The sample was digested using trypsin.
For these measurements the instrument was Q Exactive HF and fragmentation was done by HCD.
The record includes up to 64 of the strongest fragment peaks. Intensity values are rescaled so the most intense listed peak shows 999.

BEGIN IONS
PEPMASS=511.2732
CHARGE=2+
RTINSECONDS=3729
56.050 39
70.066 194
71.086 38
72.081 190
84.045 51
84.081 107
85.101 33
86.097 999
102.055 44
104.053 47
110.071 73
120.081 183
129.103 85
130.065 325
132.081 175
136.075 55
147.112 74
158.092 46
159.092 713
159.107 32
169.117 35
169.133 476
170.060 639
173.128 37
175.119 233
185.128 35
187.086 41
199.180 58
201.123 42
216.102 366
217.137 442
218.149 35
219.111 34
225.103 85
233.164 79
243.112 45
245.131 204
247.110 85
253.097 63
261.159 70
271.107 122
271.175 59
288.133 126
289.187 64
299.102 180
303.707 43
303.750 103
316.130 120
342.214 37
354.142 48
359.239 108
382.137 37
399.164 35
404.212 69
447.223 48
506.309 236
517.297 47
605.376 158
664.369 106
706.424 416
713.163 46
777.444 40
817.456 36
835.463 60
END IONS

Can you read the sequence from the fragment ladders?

The precursor's neutral mass is 1020.532 Da, given m/z 511.2732 and charge 2+.

y series from the C-terminal end, starting value H2O + H+ (19.018):
y1 175.119: +156.101 = R
y3 359.239: +184.120 = a gap (could be A + L/I, in either order)
y4 506.309: +147.070 = F
y5 605.376: +99.067 = V
y6 706.424: +101.048 = T
y7 835.463: +129.039 = E
Delta mass, final y ion to intact peptide (MH+): 186.08 = W

The steps fix WETVF(184.120 Da)R, where a mass stands for residues that they leave open.

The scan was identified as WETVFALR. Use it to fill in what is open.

AL accounts for the 184.120 gap (calc. 184.121).
Total: 1020.539 Da calculated, 1020.532 Da from the precursor.

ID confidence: 90%
Fragment matches:
| m/z | ion |
|---|---|
| 175.119 | y1 |
| 359.239 | y3 |
| 506.309 | y4 |
| 605.376 | y5 |
| 706.424 | y6 |
| 835.463 | y7 |
| 316.130 | b2 |
| 158.092 | y1-NH3 |
| 271.175 | y2-NH3 |
| 342.214 | y3-NH3 |
| 817.456 | y7-H2O |
| 399.164 | b3-H2O |
| 288.133 | a2 |
| 173.128 | TV-CO internal |
| 185.128 | AL internal |
| 201.123 | TV internal |
| 219.111 | FA internal |
| 72.081 | imm. V |
| 84.045 | imm. E-H2O |
| 86.097 | imm. L/I |
| 102.055 | imm. E |
| 120.081 | imm. F |
| 159.092 | imm. W |